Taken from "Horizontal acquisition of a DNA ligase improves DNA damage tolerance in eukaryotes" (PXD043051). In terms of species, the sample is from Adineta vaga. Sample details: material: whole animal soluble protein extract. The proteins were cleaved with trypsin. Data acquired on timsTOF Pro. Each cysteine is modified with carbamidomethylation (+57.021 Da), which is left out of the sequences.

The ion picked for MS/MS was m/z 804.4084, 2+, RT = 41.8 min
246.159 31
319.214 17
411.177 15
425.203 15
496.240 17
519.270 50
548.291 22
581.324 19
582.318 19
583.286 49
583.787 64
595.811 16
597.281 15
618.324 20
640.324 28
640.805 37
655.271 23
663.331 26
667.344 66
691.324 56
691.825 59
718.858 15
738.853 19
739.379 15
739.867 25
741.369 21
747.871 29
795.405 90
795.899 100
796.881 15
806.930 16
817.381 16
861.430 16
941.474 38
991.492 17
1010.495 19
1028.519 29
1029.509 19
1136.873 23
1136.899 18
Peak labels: precursor-NH3++ = 795.899, precursor-H2O++ = 795.405, b(6) = 667.344, y(9)++ isotope = 583.787, y(11)++ isotope = 691.825, y(11)++ = 691.324, y(4) = 519.270, y(9)++ = 583.286, y(7) = 941.474, y(10)++ = 640.805, y(2) = 246.159, y(12)++ = 747.871, y(8) = 1028.519, y(5) = 618.324, y(8)-H2O = 1010.495, y(12)-H2O++ = 738.853, internal-SHW = 411.177
Rank 1: ILTDHSHWVWSAR
Certainty: very strong
Alternatives: -
Mods: none
Monoisotopic mass: 1606.8005 Da
Intensity explained: 64%